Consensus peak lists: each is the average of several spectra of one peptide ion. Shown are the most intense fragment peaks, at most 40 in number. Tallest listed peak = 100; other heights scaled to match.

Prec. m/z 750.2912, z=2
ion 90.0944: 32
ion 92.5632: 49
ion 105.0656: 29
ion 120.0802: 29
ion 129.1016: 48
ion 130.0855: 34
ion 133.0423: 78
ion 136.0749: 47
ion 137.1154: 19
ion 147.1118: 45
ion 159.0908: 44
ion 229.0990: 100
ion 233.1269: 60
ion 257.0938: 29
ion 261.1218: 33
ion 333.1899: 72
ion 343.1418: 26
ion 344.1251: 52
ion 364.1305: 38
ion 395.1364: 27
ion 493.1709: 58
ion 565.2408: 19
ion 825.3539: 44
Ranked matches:
1) C(pyrocam)LSC(cam)GNPYCEWK (secure)
Calculated monoisotopic mass: 1498.5679 Da
Bonds covered: 6 of 11
Species: Escherichia coli
Residues the ladder does not order: C1-L2, C4-N6, P7-Y8, C9-E10
Peak assignments: a2 (229.0990), immonium C(cam) (133.0423), y2 (333.1899), PY-CO internal (233.1269), PYCE internal (493.1709), b3 (344.1251), y1-H2O (129.1016), immonium Y (136.0749), y1 (147.1118), y6 (825.3539), immonium W (159.0908), PYC internal (364.1305), y1-NH3 (130.0855), PY internal (261.1218), b2 (257.0938), y4 (565.2408)

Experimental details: The sample was sourced from Escherichia coli. The method of fragmentation was HCD.